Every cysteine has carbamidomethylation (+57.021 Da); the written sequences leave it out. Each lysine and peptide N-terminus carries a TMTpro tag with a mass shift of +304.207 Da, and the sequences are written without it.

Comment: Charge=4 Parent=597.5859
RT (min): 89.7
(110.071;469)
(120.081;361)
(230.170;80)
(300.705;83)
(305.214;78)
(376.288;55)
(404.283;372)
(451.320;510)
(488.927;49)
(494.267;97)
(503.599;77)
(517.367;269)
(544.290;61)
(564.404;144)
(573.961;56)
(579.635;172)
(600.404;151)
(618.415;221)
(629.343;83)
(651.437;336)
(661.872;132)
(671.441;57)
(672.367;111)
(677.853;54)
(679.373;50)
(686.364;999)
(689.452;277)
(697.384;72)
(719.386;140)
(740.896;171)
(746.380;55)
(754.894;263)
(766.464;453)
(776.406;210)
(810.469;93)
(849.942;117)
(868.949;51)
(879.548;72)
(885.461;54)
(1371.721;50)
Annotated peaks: 451.32 is y1, 564.40 is y2, 651.44 is y3, 766.46 is y4, 879.55 is y5, 719.39 is y10^2, 776.41 is y11^2, 849.94 is y12^2, 885.46 is y13^2, 404.28 is b1, 517.37 is b2, 618.42 is b3, 689.45 is b4, 1371.72 is b10, 754.89 is b11^2, 868.95 is b13^2, 600.40 is b3-H2O, 671.44 is b4-H2O, 746.38 is b11-NH3^2, 376.29 is a1, 110.07 is Imm-H, 120.08 is Imm-F, 305.21 is intact tag
Ranked matches:
* VITAFNDGLNHLDSLK with a sodium ion in place of a proton (+21.982 Da); the site is not settled, 90%
Neutral mass: 2386.314 Da

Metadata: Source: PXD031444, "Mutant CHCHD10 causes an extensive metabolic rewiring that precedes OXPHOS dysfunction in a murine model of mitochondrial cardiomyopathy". The origin of the sample is Mus musculus. Sample details: material: heart. Cleavage enzyme: trypsin. Acquisition: HCD on Orbitrap Fusion Lumos.